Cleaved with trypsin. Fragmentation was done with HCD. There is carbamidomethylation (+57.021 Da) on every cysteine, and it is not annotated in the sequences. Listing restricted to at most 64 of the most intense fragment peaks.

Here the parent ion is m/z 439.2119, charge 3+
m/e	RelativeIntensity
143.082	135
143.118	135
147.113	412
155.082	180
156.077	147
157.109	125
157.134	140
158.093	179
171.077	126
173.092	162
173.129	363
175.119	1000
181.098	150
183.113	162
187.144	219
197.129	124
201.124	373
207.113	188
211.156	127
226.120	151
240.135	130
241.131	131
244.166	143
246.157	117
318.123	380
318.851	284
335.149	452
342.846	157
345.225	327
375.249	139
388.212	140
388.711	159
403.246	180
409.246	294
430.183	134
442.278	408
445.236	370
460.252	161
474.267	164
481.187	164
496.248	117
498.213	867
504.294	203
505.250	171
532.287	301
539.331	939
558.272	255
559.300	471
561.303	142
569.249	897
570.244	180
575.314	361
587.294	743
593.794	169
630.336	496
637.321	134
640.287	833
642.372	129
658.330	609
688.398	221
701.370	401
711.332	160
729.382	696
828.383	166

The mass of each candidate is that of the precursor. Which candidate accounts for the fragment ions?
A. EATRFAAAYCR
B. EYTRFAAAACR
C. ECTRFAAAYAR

Which one? A, EATRFAAAYCR. Matched b and y ions per candidate: 7 for A, 3 for B and 3 for C.

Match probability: 0.99
Labelled peaks: 175.119 is y1, 335.149 is y2, 498.213 is y3, 569.249 is y4, 640.287 is y5, 558.272 is y9^2, 593.794 is y10^2, 157.109 is y1-H2O, 158.093 is y1-NH3, 318.123 is y2-NH3, 481.187 is y3-NH3, 587.294 is b5-H2O, 658.330 is b6-H2O, 173.092 is a2, 143.082 is internal AA